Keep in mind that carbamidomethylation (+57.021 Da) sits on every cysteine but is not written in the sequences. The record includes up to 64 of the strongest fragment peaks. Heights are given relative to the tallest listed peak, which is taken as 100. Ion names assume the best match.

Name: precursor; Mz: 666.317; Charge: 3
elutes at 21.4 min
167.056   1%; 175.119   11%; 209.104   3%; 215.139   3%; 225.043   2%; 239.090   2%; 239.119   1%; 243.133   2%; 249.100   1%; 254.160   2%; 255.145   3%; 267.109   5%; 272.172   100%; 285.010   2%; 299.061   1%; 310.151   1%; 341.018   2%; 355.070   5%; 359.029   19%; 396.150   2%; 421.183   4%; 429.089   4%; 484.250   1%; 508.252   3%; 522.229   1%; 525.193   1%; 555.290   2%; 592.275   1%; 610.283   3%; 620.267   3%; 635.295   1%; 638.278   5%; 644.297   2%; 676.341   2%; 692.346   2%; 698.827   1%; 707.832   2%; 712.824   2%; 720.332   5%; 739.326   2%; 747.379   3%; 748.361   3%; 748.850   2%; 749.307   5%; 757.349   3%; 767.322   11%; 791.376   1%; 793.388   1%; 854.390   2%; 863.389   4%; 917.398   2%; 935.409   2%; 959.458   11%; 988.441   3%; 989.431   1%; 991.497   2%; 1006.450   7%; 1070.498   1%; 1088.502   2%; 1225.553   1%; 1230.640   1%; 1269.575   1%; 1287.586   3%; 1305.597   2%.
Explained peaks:
| m/z | ion |
|---|---|
| 175.119 | y1 |
| 209.104 | internal HA |
| 215.139 | a2 |
| 243.133 | b2 |
| 249.100 | internal EH-H2O |
| 254.160 | y2-H2O |
| 255.145 | y2-NH3 |
| 267.109 | internal EH |
| 272.172 | y2 |
| 310.151 | internal THA |
| 396.150 | internal EEH |
| 421.183 | internal HAPD |
| 484.250 | y4 |
| 508.252 | internal PTTHA |
| 525.193 | internal EEHE |
| 555.290 | y5 |
| 610.283 | a5 |
| 620.267 | b5-H2O |
| 638.278 | b5 |
| 644.297 | b12-H2O^2+ |
| 692.346 | y6 |
| 712.824 | b13-H2O^2+ |
| 739.326 | a6 |
| 749.307 | b6-H2O |
| 757.349 | b14^2+ |
| 767.322 | b6 |
| 793.388 | y7 |
| 854.390 | b16-H2O^2+ |
| 863.389 | b16^2+ |
| 917.398 | b8-H2O |
| 935.409 | b8 |
| 988.441 | b9-H2O |
| 991.497 | y9 |
| 1006.450 | b9 |
| 1287.586 | b12-H2O |
| 1305.597 | b12 |
Potential peptides:
- ELEEHEPAAPTTHAPDPR, secure, 99%
Mods: none
Molecular formula: C85H129N25O31
Share of listed intensity explained: 72%
Bond coverage: 11 of 17
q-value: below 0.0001
Order taken from the database: E1-L2, E3-H5, P7-A8, P10-T11, P15-D16

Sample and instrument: Biological source: Frankia alni ACN14a. The sample: strain: ACN14a. Digest: trypsin. Acquired on Q Exactive.